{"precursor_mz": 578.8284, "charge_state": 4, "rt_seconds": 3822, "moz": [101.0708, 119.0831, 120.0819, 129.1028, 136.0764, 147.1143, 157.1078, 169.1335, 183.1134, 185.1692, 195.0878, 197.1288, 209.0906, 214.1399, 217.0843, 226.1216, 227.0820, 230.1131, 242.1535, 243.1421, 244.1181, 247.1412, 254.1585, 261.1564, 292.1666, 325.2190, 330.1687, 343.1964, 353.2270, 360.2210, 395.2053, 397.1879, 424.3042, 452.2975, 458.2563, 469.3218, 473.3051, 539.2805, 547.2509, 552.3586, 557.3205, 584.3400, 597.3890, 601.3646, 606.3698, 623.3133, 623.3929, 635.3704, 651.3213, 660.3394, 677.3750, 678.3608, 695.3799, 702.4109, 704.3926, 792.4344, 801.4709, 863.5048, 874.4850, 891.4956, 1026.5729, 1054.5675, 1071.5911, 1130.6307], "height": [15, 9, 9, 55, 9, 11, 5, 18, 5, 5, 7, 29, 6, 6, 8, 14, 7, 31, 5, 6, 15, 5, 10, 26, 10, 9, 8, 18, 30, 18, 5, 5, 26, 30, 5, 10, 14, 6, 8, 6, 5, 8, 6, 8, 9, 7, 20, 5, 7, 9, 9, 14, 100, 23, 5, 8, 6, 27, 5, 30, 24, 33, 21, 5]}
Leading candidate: RPVVQDPVYKSELVTQLVNK, 99%
Modified residues: none; Elemental formula: C104H174N28O31; Precursor error: -2.4 ppm; Matched intensity: 73%; Cleavages seen: 15 of 19; From protein: Small ribosomal subunit protein uS7 (rpsG, Q8NT20); Residues whose order the peaks leave open: R1-P2, Q5-D6, S11-L13
Ion assignments:
695.3799: b6
129.1028: y1-H2O
1054.5675: b9
230.1131: int(TQ)
353.2270: b3
891.4956: b8
452.2975: b4
197.1288: int(PV)
863.5048: a8
261.1564: y2
424.3042: a4
1026.5729: b18++
702.4109: y6
360.2210: y3
343.1964: y3-NH3
169.1335: int(PV-CO)
101.0708: imm(Q)
473.3051: y4
678.3608: b6-NH3
147.1143: y1
292.1666: int(YK)
254.1585: b2
677.3750: b6-H2O
136.0764: imm(Y)
792.4344: b7
584.3400: y5-NH3
601.3646: y5
539.2805: int(PVVQD)
243.1421: y2-H2O
801.4709: y7
557.3205: y10-NH3++
458.2563: int(KSEL)
1130.6307: y10
874.4850: b8-NH3

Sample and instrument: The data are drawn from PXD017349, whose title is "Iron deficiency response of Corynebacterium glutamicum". Sample species: Corynebacterium glutamicum ATCC 13032. The sample: strain: ATCC 13032; genotype: wild type; material: cells; medium: glucose minimal medium; time: late exponential phase; treatment: regular iron; dose: 36 µM iron. The digesting enzyme was trypsin. The instrument was TripleTOF 6600.